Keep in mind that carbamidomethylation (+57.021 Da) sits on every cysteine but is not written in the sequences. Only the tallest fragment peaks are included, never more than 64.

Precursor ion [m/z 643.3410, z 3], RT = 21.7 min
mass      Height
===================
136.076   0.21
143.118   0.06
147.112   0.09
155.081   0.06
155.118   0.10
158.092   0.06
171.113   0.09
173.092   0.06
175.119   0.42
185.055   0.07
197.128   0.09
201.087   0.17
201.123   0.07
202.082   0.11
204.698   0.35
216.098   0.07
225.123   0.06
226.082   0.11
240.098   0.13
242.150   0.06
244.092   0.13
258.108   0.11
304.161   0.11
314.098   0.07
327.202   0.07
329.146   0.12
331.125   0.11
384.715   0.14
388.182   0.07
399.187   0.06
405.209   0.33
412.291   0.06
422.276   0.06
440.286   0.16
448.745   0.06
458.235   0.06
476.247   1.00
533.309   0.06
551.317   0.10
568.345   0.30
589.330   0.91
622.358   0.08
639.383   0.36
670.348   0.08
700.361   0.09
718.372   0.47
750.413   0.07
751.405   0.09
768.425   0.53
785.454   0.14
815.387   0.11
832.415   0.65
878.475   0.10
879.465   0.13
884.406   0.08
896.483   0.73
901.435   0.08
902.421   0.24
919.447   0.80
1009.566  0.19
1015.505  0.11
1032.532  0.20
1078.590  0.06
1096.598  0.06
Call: [Delta:H(2)C(2)]-KATLQAEQLSNELATER
Estimated probability: 90%
Could also be: n/a
Mods: an acetaldehyde adduct on the N-terminus; Calculated monoisotopic mass: 1927.0011 Da; Precursor mass error: +0.1 ppm; Bonds covered: 15 of 16; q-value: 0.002; From protein: Myosin-11 (Myh11, O08638); Location: 1761-1777; Observed mass: 1927.001 Da
Peak identities:
mz,ion
175.119,y(1)
304.161,y(2)
405.209,y(3)
476.247,y(4)
589.330,y(5)
718.372,y(6)
832.415,y(7)
919.447,y(8)
1032.532,y(9)
155.118,b(1)
327.202,b(3)
440.286,b(4)
568.345,b(5)
639.383,b(6)
768.425,b(7)
384.715,b(7)++
896.483,b(8)
448.745,b(8)++
1009.566,b(9)
1096.598,b(10)
670.348,b(12)++
158.092,y(1)-NH3
388.182,y(3)-NH3
458.235,y(4)-H2O
700.361,y(6)-H2O
815.387,y(7)-NH3
901.435,y(8)-H2O
902.421,y(8)-NH3
1015.505,y(9)-NH3
422.276,b(4)-H2O
551.317,b(5)-NH3
622.358,b(6)-NH3
750.413,b(7)-H2O
751.405,b(7)-NH3
878.475,b(8)-H2O
1078.590,b(10)-H2O
412.291,a(4)
155.081,int AT-H2O
173.092,int AT
201.087,int AE
201.123,int LS
202.082,int SN
216.098,int NE-CO
226.082,int NE-H2O
240.098,int EQ-H2O
242.150,int LQ
244.092,int NE
258.108,int EQ
329.146,int QAE
331.125,int SNE

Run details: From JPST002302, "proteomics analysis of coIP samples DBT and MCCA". Sample species: Mus musculus. Recorded for this sample: treatment: IgG control pull-down. Proteins were cut into peptides with trypsin. Instrument: Q Exactive; fragmentation: HCD.